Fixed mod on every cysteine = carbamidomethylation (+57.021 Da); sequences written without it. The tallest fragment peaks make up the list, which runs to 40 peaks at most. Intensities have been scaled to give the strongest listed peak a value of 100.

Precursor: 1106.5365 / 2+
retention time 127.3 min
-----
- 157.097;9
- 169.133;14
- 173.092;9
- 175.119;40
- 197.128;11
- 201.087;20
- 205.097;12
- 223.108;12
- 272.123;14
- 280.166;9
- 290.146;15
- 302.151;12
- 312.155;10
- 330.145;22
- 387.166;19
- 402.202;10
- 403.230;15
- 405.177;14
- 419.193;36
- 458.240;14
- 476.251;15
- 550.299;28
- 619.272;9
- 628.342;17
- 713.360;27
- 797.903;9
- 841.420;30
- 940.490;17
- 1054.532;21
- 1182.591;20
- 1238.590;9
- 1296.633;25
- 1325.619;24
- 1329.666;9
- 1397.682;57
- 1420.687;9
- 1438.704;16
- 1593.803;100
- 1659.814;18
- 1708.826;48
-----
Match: EAFGVDPVTNQNVQYFLDR (99%)
Molecular formula: C99H146N26O32
Theoretical neutral mass: 2211.0596 Da
Precursor error: -0.5 ppm
Cleavages seen: 15 of 18
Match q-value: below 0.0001
Precursor neutral mass: 2211.058 Da
Assignments:
-----
- 157.097;9 GV internal
- 169.133;14 PV-CO internal
- 173.092;9 a2
- 175.119;40 y1
- 197.128;11 PV internal
- 201.087;20 b2
- 205.097;12 FG internal
- 223.108;12 none
- 272.123;14 GVD internal
- 280.166;9 none
- 290.146;15 y2
- 302.151;12 none
- 312.155;10 VDP internal
- 330.145;22 b3-H2O
- 387.166;19 b4-H2O
- 402.202;10 none
- 403.230;15 y3
- 405.177;14 b4
- 419.193;36 FGVD internal
- 458.240;14 none
- 476.251;15 none
- 550.299;28 y4
- 619.272;9 b6
- 628.342;17 none
- 713.360;27 y5
- 797.903;9 none
- 841.420;30 y6
- 940.490;17 y7
- 1054.532;21 y8
- 1182.591;20 y9
- 1238.590;9 none
- 1296.633;25 y10
- 1325.619;24 none
- 1329.666;9 none
- 1397.682;57 y11
- 1420.687;9 none
- 1438.704;16 none
- 1593.803;100 y13
- 1659.814;18 none
- 1708.826;48 y14
-----

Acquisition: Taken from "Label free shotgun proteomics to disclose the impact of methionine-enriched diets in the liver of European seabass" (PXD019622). Organism(s): Dicentrarchus labrax. Sample details: material: liver; time: 85 days of feeding. Peptides were generated by digestion with trypsin. Data were collected on Q Exactive.